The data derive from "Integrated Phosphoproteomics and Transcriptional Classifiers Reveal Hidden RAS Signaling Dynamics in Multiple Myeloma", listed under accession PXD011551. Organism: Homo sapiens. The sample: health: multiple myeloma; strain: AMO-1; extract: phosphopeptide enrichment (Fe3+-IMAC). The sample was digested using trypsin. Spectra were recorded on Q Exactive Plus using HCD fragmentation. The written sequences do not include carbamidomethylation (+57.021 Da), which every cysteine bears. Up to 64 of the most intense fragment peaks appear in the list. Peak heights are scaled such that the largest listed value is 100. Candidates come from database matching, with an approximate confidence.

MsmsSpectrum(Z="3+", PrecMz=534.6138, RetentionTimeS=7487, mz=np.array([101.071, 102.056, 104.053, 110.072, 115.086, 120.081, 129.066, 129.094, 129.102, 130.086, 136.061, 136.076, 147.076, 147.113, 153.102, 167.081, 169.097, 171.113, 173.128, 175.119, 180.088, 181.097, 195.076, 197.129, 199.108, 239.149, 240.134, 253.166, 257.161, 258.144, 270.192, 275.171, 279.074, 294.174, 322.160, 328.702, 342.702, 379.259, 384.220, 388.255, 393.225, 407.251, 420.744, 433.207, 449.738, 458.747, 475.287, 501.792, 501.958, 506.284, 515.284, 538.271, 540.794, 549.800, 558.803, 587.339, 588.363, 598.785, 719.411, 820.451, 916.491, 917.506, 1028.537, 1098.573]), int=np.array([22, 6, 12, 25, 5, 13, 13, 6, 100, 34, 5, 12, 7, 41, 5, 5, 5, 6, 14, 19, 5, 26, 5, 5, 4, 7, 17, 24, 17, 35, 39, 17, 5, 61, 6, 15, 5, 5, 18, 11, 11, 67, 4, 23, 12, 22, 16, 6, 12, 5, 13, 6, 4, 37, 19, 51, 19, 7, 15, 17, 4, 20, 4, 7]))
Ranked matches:
  LRHPT(+79.97)PTMLSIQK | high
PTMs: phosphorylation on T5
Formula: C67H117N20O21PS
Calculated mass: 1600.8160 Da
Error: +2.2 ppm
Explained intensity: 72%
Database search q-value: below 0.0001
Taxon: Homo sapiens
Order not fixed by the main ion series: L1-R2, P4-T5, M8-L9
Assignments:
m/z 101.071: imm(Q)
m/z 104.053: imm(M)
m/z 110.072: imm(H)
m/z 129.102: y1-H2O
m/z 130.086: y1-NH3
m/z 147.113: y1
m/z 171.113: internal-PT-CO
m/z 181.097: internal-PT-H2O
m/z 199.108: internal-PT
m/z 253.166: b2-NH3
m/z 257.161: y2-H2O
m/z 258.144: y2-NH3
m/z 270.192: b2
m/z 275.171: y2
m/z 279.074: internal-PT(+79.97)
m/z 294.174: b5-H3PO4 2+
m/z 342.702: b6-H3PO4 2+
m/z 379.259: a3
m/z 388.255: y3
m/z 393.225: b7-H3PO4 2+
m/z 407.251: b3
m/z 433.207: b7-H2O 2+
m/z 458.747: b8-H3PO4 2+
m/z 475.287: y4
m/z 501.958: prec-H3PO4 3+
m/z 515.284: b9-H3PO4 2+
m/z 558.803: b10-H3PO4 2+
m/z 587.339: b5-H3PO4
m/z 598.785: b10-H2O 2+
m/z 719.411: y6
m/z 820.451: y7
m/z 917.506: y8